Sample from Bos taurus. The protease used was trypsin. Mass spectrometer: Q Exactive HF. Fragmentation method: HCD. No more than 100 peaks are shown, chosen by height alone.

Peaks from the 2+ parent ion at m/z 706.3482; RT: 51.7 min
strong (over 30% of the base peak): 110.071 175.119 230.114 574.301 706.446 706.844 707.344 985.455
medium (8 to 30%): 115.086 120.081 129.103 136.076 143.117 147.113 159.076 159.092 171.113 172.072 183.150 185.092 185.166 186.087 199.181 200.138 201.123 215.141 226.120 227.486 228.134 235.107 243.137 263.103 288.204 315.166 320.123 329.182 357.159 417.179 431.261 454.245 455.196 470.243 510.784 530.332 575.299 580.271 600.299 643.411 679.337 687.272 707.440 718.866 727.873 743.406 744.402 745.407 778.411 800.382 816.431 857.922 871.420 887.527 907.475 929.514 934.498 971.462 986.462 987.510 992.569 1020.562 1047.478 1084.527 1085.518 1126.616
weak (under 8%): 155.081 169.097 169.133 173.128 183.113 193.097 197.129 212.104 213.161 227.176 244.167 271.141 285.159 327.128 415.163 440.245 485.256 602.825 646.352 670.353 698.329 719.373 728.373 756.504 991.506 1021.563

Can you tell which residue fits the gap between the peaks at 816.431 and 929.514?
That is a gap of 113.083, so it matches leucine or isoleucine (L/I) (residue mass 113.084).

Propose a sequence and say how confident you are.
DFGYIEIPC[Carbamidomethyl]VAK (99%)

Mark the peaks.
120.081 [immonium F]; 129.103 [y1-H2O]; 136.076 [immonium Y]; 147.113 [y1]; 200.138 [y2-H2O]; 201.123 [y2-NH3]; 235.107 [a2]; 263.103 [b2]; 320.123 [b3]; 574.301 [y5]; 575.299 [y5 13C]; 816.431 [y7]; 929.514 [y8]

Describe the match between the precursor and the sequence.
The calculated m/z equals 706.3499; accordingly, the error equals -2.5 ppm.